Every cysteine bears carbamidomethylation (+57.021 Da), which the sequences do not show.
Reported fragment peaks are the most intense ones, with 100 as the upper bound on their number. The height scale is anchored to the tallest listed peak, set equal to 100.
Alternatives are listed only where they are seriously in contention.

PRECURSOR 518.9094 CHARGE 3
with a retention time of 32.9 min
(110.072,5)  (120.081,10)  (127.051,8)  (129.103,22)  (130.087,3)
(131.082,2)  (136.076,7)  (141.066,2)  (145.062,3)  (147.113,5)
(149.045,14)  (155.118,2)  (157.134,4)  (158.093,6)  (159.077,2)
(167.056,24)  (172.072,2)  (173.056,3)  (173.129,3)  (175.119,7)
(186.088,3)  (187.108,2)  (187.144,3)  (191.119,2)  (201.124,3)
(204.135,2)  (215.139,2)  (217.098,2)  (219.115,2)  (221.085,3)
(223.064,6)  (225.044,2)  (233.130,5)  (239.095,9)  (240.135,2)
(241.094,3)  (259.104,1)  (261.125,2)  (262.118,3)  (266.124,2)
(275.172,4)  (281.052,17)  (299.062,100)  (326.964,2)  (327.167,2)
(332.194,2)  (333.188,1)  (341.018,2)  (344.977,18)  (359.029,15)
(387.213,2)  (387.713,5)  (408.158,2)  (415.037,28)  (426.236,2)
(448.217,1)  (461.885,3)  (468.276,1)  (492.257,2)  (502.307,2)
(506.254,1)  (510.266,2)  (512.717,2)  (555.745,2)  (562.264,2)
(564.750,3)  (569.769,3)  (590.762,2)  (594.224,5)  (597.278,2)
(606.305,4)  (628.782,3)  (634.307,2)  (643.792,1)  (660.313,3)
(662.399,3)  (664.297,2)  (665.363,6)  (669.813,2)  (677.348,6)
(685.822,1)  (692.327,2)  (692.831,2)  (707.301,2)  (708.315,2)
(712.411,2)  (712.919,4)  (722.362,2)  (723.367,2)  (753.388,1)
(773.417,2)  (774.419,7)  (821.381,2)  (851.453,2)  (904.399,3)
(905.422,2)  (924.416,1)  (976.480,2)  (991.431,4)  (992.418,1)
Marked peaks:
  175.119 y1
  597.278 y4
  904.399 y7
  991.431 y8
  564.750 y9++
  628.782 y11++
  186.088 b2
  555.745 y9-H2O++
  158.093 a2
  110.072 imm. H
  136.076 imm. Y
Possible peptides:
* NAIGAHSGSYCVYR	highly likely, 90%
Chemical formula: C66H99N21O21S; Calculated mass: 1553.7045 Da; Mass error: +1.2 ppm; Explained intensity: 9%; Backbone bonds with an ion: 7 of 13; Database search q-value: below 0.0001; Source protein: GTP cyclohydrolase N-terminal domain-containing protein (Esi_0162_0042, D7FLZ3); Residues: 111-124; Taxon: Ectocarpus siliculosus

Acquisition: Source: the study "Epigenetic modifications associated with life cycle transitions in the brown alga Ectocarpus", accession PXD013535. The sample derives from Ectocarpus siliculosus. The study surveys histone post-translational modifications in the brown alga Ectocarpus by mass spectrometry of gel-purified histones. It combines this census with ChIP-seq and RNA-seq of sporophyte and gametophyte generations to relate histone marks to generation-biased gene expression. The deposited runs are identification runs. The sample: strain: Ec32; material: histones from isolated nuclei; extract: acid-extracted histones, SDS-PAGE gel band, protease digest. Protein cleavage by trypsin. The measurements used Q Exactive HF-X as the mass spectrometer and HCD for fragmentation.